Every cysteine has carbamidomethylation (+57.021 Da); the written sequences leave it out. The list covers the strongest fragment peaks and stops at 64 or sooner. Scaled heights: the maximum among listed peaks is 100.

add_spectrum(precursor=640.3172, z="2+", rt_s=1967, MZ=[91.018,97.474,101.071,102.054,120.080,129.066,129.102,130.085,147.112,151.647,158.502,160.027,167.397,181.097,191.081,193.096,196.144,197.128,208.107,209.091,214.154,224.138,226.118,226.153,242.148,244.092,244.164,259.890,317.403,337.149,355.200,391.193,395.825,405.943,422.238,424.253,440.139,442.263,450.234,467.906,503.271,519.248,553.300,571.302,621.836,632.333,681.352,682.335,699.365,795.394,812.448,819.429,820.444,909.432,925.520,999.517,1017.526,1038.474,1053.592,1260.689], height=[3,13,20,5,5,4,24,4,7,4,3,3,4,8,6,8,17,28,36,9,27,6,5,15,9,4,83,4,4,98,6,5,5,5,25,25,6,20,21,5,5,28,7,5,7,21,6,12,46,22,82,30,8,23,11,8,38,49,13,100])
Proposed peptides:
* QIENYIQSER [near certain, 99%]
Modifications: none
Formula: C54H86N16O20
Error: -0.5 ppm
Bonds covered: 6 of 9
Observed mass: 1278.620 Da
Residues the ladder does not order: Q1-I2, S8-R10
Labelled peaks:
391.19 y_3+
519.25 y_4+
632.33 y_5+
795.39 y_6+
909.43 y_7+
1038.47 y_8+
242.15 b_2+
224.14 b_2-H2O+
101.07 a_1+
214.15 a_2+
102.05 E immonium

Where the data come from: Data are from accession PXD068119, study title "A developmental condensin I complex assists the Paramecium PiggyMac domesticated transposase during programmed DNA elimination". In terms of species, the sample is from Paramecium tetraurelia. Enzyme used for proteolysis: trypsin. The instrument was timsTOF Pro 2.